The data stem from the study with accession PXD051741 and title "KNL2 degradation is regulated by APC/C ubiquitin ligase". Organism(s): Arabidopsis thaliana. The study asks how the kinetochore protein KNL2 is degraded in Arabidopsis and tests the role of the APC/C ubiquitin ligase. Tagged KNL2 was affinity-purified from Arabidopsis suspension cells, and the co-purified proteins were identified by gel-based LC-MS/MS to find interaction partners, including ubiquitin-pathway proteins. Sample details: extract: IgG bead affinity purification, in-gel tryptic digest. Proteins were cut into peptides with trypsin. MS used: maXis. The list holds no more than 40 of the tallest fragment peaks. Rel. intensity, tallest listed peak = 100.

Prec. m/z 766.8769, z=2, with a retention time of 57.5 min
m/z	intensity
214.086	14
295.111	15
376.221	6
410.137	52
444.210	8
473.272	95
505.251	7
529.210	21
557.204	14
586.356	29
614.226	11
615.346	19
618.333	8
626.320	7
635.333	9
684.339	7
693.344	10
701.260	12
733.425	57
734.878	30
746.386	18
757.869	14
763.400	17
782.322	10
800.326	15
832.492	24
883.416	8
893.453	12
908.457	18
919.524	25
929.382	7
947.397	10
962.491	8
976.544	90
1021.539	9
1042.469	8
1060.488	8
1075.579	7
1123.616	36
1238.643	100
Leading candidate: FM[+15.9949]DFGSVFLPSAAK
Confidence: 0.99
Calculated mass: 1531.7381 Da; Backbone bonds with an ion: 10 of 13; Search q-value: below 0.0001; Observed mass: 1531.739 Da; Order not shown by the fragments: S11-K14
Fragment annotation: y4 376.221, y5 473.272, y6 586.356, y7 733.425, y8 832.492, y9 919.524, y10 976.544, y11 1123.616, y12 1238.643, y13 2+ 693.344, b2 295.111, b3 410.137, b4 557.204, b5 614.226, b6 701.260, b7 800.326, b8 947.397, b9 1060.488, y13-H2O 2+ 684.339, b7-H2O 782.322, b8-H2O 929.382, b9-H2O 1042.469, a4 529.210, prec-CH4SO 2+ 734.878, prec-H2O 2+ 757.869